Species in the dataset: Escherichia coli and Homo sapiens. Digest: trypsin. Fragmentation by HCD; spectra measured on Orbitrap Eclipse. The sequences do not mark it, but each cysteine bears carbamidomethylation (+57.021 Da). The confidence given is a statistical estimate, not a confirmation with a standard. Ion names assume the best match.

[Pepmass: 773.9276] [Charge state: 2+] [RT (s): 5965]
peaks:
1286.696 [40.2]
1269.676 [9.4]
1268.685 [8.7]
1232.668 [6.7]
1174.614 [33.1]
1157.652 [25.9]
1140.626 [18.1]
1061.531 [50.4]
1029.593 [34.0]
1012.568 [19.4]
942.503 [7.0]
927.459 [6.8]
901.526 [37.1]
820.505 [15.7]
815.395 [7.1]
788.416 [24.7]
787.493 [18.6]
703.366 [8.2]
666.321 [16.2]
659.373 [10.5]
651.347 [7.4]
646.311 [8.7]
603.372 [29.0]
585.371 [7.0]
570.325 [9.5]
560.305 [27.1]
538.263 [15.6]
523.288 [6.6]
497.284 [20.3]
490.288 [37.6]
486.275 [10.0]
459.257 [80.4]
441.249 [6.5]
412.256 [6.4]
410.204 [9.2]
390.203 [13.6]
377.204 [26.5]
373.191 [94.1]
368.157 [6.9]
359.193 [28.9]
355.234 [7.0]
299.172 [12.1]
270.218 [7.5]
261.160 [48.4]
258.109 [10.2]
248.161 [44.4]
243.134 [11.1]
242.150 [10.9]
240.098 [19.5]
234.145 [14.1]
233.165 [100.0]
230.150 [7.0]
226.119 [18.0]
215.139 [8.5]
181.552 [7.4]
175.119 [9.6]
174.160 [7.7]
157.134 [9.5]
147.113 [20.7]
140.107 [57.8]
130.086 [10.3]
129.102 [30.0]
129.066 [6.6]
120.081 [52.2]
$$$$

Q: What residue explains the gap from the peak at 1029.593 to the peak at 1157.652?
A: The two peaks differ by 128.059; this matches glutamine (Q), residue mass 128.059.

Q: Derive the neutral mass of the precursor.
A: The value is 1545.841 Da, the product of (m/z − 1.00728) and 2.

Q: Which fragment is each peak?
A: 147.113 = y1, 248.161 = y2, 377.204 = y3, 490.288 = y4, 603.372 = y5, 787.493 = y6, 1029.593 = y8, 1157.652 = y9, 1286.696 = y10, 261.160 = b2, 390.203 = b3, 129.102 = y1-H2O, 130.086 = y1-NH3, 230.150 = y2-H2O, 359.193 = y3-H2O, 1012.568 = y8-NH3, 1140.626 = y9-NH3, 570.325 = y9-H2O(2+), 1268.685 = y10-H2O, 1269.676 = y10-NH3, 927.459 = b7-NH3, 233.165 = a2, 215.139 = int(LE-CO), 240.098 = int(EQ-H2O), 243.134 = int(LE), 258.109 = int(EQ), 299.172 = int(NK[Propionyl]), 412.256 = int(NK[Propionyl]L), 120.081 = imm F

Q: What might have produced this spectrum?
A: FLEQQNK[Propionyl]LLETK
Conf.: 0.90

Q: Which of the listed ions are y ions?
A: y1, y2, y3, y4, y5, y6, y8, y9 and y10.

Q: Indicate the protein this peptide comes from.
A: Keratin, type II cytoskeletal 7 (KRT7, P08729, Homo sapiens), residues 111 to 122 (shared; other genes: 5).

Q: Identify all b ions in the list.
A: b2 and b3.

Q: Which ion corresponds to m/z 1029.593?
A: m/z 1029.593 is assigned as y8, that is, the last 8 residues (QNKLLETK), charge 1+.